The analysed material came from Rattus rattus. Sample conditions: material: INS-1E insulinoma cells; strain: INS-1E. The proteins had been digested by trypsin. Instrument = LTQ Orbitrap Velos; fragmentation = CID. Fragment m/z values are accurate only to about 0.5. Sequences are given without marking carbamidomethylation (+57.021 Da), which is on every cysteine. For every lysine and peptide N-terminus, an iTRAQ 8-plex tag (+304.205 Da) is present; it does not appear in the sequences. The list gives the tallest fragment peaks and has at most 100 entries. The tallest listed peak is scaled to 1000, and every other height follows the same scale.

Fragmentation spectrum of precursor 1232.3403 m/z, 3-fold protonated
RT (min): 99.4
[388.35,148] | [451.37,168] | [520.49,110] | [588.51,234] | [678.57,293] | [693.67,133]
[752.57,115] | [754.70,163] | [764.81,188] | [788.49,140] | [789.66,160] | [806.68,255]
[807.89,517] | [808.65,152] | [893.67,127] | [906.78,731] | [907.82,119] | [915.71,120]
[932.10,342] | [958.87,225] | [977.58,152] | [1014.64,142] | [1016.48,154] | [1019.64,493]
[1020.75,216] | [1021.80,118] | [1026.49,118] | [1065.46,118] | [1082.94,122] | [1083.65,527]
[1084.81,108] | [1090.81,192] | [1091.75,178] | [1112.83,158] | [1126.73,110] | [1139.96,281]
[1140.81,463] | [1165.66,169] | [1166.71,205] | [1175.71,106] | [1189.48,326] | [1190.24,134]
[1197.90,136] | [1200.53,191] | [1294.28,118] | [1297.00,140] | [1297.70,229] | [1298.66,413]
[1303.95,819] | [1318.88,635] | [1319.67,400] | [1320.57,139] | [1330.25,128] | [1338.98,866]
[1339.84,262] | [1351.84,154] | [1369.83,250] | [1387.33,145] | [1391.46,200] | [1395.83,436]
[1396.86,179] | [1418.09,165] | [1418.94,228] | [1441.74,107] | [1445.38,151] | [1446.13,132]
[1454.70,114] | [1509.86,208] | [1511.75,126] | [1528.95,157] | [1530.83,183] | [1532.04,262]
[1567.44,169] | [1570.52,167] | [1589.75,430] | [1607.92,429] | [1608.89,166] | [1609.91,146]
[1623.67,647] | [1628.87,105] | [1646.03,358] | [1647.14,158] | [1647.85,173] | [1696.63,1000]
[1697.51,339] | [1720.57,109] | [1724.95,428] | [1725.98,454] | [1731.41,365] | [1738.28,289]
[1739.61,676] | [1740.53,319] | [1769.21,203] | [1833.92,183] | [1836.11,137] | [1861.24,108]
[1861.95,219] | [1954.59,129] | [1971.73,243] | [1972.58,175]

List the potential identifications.
TLSSLSTSTDAASVVHSTDLVVEAIVENLK
Assignment confidence: 99%

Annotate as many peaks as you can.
{"y1+": 451.37, "b3-H2O+": 588.51, "y3+": 678.57, "b4+": 693.67, "b5-H2O+": 788.49, "b5+": 806.68, "b6+": 893.67, "y5+": 906.78, "y5+ isotope": 907.82, "y6+": 1019.64, "y6+ isotope": 1020.75, "y7+": 1090.81, "b20++": 1139.96, "b21++": 1189.48, "b23-H2O++": 1294.28, "b10+": 1297.70, "y9+": 1318.88, "b24++": 1338.98, "y10+": 1418.09, "y11+": 1530.83, "b14-H2O+": 1607.92, "b14-H2O+ isotope": 1608.89, "y12+": 1646.03, "y12+ isotope": 1647.14, "b15+": 1724.95, "b15+ isotope": 1725.98, "b16+": 1861.95}

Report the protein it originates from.
Hydroxyacyl-coenzyme A dehydrogenase, mitochondrial (Hadh, Q9WVK7, Rattus norvegicus), residues 96 to 125.

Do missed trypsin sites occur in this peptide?
No missed sites.

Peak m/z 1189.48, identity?
At m/z 1189.48 the ion is b21++, which denotes the first 21 residues (TLSSLSTSTDAASVVHSTDLV), charge 2+.